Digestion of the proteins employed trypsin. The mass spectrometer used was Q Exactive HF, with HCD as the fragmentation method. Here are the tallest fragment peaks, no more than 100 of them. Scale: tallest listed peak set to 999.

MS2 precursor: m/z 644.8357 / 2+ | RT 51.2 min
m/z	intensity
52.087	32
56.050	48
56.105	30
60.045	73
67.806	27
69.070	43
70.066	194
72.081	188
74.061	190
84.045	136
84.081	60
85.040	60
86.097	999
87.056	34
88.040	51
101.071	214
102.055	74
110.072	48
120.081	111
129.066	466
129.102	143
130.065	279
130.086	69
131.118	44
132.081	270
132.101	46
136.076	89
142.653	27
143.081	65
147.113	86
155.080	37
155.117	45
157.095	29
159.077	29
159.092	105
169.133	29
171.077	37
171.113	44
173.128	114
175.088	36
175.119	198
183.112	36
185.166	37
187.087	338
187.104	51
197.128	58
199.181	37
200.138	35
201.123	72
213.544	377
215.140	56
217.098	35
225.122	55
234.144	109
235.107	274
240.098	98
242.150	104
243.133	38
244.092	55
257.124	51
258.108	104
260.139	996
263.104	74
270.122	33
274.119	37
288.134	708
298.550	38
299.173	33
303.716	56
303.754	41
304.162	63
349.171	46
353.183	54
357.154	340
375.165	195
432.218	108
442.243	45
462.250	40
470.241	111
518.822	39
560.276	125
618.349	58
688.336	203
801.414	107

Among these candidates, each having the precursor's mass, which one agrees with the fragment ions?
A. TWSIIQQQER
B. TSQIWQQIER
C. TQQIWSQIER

A - TWSIIQQQER. How many b and y ions match? 8 for A, 2 for B and 2 for C.

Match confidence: confident, 99%
Peak assignments:
* 175.119 = y1
* 304.162 = y2
* 432.218 = y3
* 560.276 = y4
* 688.336 = y5
* 801.414 = y6
* 288.134 = b2
* 375.165 = b3
* 270.122 = b2-H2O
* 357.154 = b3-H2O
* 470.241 = b4-H2O
* 74.061 = a1
* 260.139 = a2
* 173.128 = int. SI-CO
* 183.112 = int. SI-H2O
* 201.123 = int. SI
* 240.098 = int. QE-H2O
* 242.150 = int. IQ
* 257.124 = int. QQ
* 258.108 = int. QE
* 274.119 = int. WS
* 60.045 = imm S
* 84.045 = imm E-H2O
* 86.097 = imm L/I
* 101.071 = imm Q
* 102.055 = imm E
* 159.092 = imm W